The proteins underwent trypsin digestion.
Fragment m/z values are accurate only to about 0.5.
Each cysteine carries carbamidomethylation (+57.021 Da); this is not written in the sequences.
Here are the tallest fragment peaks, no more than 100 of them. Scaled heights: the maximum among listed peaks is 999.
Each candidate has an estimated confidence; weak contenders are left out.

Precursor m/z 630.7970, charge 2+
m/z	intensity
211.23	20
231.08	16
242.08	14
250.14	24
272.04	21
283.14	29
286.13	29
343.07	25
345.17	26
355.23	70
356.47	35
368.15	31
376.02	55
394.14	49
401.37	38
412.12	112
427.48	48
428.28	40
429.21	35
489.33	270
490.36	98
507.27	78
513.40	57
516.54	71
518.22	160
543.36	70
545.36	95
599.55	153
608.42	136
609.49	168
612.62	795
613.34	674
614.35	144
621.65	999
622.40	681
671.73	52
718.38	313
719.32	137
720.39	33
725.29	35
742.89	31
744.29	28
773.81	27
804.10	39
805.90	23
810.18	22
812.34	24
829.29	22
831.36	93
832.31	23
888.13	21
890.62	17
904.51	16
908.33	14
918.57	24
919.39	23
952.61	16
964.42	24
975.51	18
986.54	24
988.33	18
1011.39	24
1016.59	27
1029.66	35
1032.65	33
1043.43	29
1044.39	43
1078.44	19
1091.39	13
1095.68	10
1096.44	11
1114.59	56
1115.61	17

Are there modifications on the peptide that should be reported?
Yes - acetylation on the N-terminus.

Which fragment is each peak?
b3 at 286.13, b4 at 343.07, y3 at 355.23, b5-H2O at 412.12, y4 at 518.22, b6 at 543.36, y11^2 at 545.36, prec-H2O^2 at 621.65, y6 at 718.38, y6 iso1 at 719.32, b8-H2O at 725.29, y7 at 831.36, y7 iso1 at 832.31, y8 at 918.57, y10 at 1032.65, b10 at 1043.43, b11 at 1114.59, b11 iso1 at 1115.61

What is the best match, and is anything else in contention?
(ac)-EGGGSLAEYHAK
Confidence: good

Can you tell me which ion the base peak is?
It is prec-H2O^2 at m/z 621.65: the whole peptide after loss of water.

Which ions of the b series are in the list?
b3, b4, b6, b10 and b11.